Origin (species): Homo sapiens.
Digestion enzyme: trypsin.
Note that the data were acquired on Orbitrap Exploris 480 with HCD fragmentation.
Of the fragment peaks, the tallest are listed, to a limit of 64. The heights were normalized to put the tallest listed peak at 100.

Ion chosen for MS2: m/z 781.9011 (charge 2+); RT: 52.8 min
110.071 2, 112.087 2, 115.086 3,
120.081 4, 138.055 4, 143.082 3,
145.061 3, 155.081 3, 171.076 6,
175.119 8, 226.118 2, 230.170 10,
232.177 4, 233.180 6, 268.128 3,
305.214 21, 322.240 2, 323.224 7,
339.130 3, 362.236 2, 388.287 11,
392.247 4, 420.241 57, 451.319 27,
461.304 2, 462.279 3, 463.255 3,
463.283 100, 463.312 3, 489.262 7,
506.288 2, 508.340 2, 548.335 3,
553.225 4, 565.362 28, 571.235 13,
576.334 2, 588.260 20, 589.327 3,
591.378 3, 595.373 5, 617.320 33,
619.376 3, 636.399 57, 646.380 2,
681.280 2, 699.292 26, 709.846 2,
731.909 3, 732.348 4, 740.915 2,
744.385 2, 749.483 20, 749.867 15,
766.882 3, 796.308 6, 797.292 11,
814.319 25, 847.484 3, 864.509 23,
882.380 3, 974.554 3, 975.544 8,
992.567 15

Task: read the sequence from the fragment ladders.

Precursor (2+) at m/z 781.9011: neutral mass 1561.788 Da.

For the y series, read from the C-terminus and start from water plus a proton (19.018):
y1 451.319: +432.301 = K(+304.21)
y2 565.362: +114.043 = N
y3 636.399: +71.037 = A
y4 749.483: +113.084 = L/I
y5 864.509: +115.026 = D
y6 992.567: +128.058 = Q
End of the y ladder to MH+: 570.23 = a gap, left open

b series, read from the N-terminus, starting from a proton (1.007):
b1 420.241: +419.234 = D with the terminal +304.21
b2 571.235: +150.994 = C(+47.98)
b3 699.292: +128.057 = Q
b4 814.319: +115.027 = D

We match the spectrum to (tmtpro)-DC(triox)QDIANK(tmtpro), calculated mass 1561.790 Da. Telling L from I takes more than these masses.

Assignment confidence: strong, 90%
Identified fragments:
305.214 tag ion
392.247 a(1)
420.241 b(1)
451.319 y(1)
548.335 y(2)-NH3
553.225 b(2)-H2O
565.362 y(2)
571.235 b(2)
619.376 y(3)-NH3
636.399 y(3)
681.280 b(3)-H2O
699.292 b(3)
749.483 y(4)
796.308 b(4)-H2O
797.292 b(4)-NH3
814.319 b(4)
847.484 y(5)-NH3
864.509 y(5)
974.554 y(6)-H2O
975.544 y(6)-NH3
992.567 y(6)